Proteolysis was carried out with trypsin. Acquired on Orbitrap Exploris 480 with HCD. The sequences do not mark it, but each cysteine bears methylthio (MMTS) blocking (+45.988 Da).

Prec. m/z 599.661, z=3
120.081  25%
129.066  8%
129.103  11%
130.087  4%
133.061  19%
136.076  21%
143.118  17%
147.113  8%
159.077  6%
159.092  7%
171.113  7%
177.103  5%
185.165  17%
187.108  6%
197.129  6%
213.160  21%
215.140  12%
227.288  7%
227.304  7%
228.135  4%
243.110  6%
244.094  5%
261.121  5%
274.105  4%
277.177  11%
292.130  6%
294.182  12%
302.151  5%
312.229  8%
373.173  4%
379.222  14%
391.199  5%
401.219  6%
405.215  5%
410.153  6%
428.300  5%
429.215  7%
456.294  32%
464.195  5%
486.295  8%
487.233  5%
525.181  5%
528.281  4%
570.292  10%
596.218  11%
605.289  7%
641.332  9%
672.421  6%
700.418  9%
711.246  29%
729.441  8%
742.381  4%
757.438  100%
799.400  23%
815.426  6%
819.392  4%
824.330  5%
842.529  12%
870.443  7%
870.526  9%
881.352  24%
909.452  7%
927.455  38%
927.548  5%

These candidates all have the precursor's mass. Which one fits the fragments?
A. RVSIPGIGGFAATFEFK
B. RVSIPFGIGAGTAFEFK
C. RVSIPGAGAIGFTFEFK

It's B: RVSIPFGIGAGTAFEFK.

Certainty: high
What each peak is:
- b7, 757.438
- y9, 927.455
- b4, 456.294
- b2-NH3++, 120.081
- y7, 799.400
- int GI-CO, 143.118
- b7++, 379.222
- y2, 294.182
- a8, 842.529
- b5++, 277.177
- y1-H2O, 129.103
- y4, 570.292
- b8, 870.526
- b6, 700.418
- y5, 641.332
- a7, 729.441
- y1, 147.113
- int GA, 129.066
- y9-H2O, 909.452
- y8, 870.443
- int GI, 171.113
- int GT, 159.077
- a6, 672.421
- int VS, 187.108
- b9, 927.548
- a4, 428.300
- y7-H2O++, 391.199
- int PFG, 302.151
- y3-H2O, 405.215
- y1-NH3, 130.087
- y6, 742.381
- int GIG, 228.135